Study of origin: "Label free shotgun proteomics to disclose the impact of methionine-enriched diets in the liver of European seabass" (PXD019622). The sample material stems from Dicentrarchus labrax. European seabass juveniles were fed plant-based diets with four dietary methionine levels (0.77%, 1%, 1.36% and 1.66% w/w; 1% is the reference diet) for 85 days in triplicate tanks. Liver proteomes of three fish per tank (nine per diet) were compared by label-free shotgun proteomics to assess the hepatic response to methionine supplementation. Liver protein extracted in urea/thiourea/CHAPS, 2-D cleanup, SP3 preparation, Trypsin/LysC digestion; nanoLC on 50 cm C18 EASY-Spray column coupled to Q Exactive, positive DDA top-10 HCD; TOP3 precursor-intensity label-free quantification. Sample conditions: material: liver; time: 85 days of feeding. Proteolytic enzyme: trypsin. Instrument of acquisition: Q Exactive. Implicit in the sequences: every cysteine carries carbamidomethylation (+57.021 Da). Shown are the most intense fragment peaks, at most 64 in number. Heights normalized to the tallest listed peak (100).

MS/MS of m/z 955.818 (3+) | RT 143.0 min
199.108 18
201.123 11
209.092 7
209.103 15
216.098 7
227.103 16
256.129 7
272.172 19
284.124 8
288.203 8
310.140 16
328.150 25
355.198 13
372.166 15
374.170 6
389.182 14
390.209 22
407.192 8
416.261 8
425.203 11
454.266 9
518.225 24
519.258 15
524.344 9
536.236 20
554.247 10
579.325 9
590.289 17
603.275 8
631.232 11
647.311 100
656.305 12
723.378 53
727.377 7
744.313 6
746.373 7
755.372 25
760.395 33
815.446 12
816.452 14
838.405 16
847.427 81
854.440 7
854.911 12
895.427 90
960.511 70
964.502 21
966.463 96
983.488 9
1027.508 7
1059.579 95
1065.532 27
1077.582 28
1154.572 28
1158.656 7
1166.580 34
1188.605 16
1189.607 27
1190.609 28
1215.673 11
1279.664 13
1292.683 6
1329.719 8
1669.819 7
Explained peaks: 390.21 [y3 +SQR], 519.26 [y4 +E], 590.29 [y5 +A], 647.31 [y6 +G], 760.40 [y7 +L], 847.43 [y8 +S], 960.51 [y9 +L], 1059.58 [y10 +V], 1158.66 [y11 +V], 1215.67 [y12 +G], 1329.72 [y13 +N], 227.10 [b2 +EP], 425.20 [b4 +PT], 554.25 [b5 +E], 964.50 [b9], 1077.58 [b10 +L], 1292.68 [b12 +SQ], 209.09 [b2-H2O], 407.19 [b4-H2O], 536.24 [b5-H2O], 746.37 [b7-H2O], 199.11 [a2], 201.12 [internal LS], 216.10 [internal SQ], 310.14 [internal PTE-H2O], 328.15 [internal PTE], 524.34 [internal PLSLL]
Rank 1: EPPTEPLSLLSQDENGVVLSLGAESQR
Reliability: very strong, 99%
Modified residues: none; Molecular formula: C122H201N33O46; Matched intensity: 49%; Bonds covered: 17 of 26; Stretches of unproven order: E1-P2, P3-T4, P6-L9, S11-Q12, D13-E14, S25-R27